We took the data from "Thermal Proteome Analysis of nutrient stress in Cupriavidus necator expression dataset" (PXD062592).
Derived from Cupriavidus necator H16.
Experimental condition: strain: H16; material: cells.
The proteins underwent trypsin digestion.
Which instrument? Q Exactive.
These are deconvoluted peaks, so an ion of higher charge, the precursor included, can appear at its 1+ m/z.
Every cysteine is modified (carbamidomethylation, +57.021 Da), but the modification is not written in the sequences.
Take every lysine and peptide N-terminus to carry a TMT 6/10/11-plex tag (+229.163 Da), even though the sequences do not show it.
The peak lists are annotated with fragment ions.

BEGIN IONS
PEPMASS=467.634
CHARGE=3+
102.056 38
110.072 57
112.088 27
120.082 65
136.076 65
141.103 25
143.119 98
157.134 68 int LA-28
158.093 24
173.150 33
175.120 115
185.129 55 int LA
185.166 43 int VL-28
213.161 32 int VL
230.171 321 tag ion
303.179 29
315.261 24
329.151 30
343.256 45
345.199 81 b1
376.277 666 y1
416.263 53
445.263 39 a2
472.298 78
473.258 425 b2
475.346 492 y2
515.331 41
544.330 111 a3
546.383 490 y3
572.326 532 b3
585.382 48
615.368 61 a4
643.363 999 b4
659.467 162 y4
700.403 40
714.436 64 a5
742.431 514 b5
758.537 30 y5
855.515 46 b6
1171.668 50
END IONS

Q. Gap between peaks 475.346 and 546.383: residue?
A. A gap of 71.037 fits alanine (A), residue mass 71.037.

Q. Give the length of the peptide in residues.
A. Residue count: 9.

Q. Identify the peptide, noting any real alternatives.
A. DQVAVLAVK
Confidence: confident, 99%

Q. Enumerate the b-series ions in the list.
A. b1, b2, b3, b4, b5 and b6.

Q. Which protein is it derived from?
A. ATP synthase subunit b (atpF, Q0K5M3), residues 122 to 130.

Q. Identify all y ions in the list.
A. y1, y2, y3, y4 and y5.

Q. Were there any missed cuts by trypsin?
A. Missed sites: 0.